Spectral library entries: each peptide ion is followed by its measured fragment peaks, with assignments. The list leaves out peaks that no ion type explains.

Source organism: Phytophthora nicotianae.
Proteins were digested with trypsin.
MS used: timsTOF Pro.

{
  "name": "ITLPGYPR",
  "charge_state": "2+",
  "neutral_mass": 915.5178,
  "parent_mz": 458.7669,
  "productMz": [310.213, 435.239, 492.257, 572.287, 589.309, 702.394, 803.446],
  "int": [2, 2, 10, 2, 100, 31, 22],
  "annotation": ["b3-H2O", "y3", "y4", "y5-NH3", "y5", "y6", "y7"]
}
Certainty: 99%